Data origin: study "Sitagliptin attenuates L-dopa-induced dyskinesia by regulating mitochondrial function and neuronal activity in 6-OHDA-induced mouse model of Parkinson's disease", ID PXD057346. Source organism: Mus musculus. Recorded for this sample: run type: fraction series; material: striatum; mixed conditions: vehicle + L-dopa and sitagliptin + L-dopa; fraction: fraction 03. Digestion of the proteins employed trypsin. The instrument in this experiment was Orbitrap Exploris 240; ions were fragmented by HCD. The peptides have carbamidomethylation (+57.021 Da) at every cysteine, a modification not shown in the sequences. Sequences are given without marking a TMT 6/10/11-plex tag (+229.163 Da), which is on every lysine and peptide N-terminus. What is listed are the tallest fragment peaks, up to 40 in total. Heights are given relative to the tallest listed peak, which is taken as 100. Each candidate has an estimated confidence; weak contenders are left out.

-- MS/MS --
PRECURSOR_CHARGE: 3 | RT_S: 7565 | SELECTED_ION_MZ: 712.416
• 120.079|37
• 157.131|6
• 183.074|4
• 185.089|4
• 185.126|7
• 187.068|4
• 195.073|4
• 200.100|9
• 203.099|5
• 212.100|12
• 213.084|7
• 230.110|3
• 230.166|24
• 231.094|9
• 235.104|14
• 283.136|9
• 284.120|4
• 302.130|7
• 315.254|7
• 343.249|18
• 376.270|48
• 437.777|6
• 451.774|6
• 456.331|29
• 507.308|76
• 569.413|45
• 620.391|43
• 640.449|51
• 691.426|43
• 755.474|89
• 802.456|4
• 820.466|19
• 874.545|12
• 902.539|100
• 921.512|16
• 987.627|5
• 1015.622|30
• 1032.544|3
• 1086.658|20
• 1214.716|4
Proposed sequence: ILLAN[Deamidated]FLAQTEALMK, near certain
Mods: deamidation on N5
Chemical formula: C93[13C]8H169N19[15N]2O26S
Intensity explained: 94%
Bonds covered: 14 of 14
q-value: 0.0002
Measured neutral mass: 2134.226 Da
Order not shown by the fragments: none
Matched peaks: b6 = 902.539, b5 = 755.474, y2 = 507.308, b4 = 640.449, y1 = 376.270, b3 = 569.413, y3 = 620.391, y4 = 691.426, F immonium = 120.079, b7 = 1015.622, b2 = 456.331, tag ion = 230.166, b8 = 1086.658, y5 = 820.466, b1 = 343.249, y6 = 921.512, a6 = 874.545, internal QT-18 = 212.100, internal TE = 231.094, internal AQ = 200.100, internal TEA = 302.130, internal TE-18 = 213.084, internal LA = 185.126, a1 = 315.254, internal LA-28 = 157.131, a7 = 987.627, internal TE-28 = 203.099, internal TEA-18 = 284.120, y5-18 = 802.456, internal AN[Deamidated] = 187.068, b9 = 1214.716, y7-17 = 1032.544, internal QT = 230.110